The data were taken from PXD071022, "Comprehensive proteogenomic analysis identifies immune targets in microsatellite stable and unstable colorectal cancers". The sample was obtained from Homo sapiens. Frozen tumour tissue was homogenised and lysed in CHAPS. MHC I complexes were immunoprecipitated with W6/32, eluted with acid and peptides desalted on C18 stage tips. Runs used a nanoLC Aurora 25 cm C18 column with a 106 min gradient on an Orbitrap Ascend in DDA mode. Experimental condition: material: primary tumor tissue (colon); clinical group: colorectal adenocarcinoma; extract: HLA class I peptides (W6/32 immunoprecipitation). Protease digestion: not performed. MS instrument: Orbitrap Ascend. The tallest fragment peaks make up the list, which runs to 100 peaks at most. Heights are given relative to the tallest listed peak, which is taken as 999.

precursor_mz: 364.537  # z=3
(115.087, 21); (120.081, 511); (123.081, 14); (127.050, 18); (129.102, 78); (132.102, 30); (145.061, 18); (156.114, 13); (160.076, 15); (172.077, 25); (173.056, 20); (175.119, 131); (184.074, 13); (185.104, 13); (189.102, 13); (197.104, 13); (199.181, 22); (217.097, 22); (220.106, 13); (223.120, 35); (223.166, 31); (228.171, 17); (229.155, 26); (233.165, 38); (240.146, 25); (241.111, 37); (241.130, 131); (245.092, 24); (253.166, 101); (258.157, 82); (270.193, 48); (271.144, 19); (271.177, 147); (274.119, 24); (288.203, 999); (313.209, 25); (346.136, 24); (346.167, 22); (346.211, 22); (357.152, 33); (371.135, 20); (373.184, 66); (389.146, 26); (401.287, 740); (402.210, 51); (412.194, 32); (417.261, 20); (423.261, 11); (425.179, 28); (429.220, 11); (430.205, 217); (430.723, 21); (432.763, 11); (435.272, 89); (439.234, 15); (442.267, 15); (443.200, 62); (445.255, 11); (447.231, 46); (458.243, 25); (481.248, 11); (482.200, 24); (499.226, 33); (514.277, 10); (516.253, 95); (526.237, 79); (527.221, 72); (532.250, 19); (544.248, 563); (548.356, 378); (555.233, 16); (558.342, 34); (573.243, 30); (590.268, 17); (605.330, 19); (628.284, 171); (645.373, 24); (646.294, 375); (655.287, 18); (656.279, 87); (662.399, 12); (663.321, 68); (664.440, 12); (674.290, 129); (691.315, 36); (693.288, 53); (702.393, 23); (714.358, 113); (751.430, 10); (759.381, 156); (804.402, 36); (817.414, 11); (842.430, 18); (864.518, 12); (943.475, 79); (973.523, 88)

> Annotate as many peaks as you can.
y1: 132.102
y2: 288.203
y3: 401.287
y4: 548.356
y5: 662.399
b2: 258.157
b3: 373.184
b4: 430.205
b5: 544.248
b6: 691.315
b7: 804.402
y2-18: 270.193
y2-17: 271.177
y5-17: 645.373
y6-17: 702.393
y7-17: 817.414
y8-17: 973.523
b2-18: 240.146
b2-17: 241.130
b4-18: 412.194
b5-18: 526.237
b5-17: 527.221
b6-17: 674.290
b8-17: 943.475
a4: 402.210
a5: 516.253
a6: 663.321
int DG-28: 145.061
int DG: 173.056
int FLR: 417.261
int RDGN: 443.200
immonium F: 120.081

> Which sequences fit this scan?
TRDGNFLRL
Probability correct: 0.99
Not ruled out: n/a

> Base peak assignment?
What appears at m/z 288.203 is y2, namely the last 2 residues (RL), charge 1+.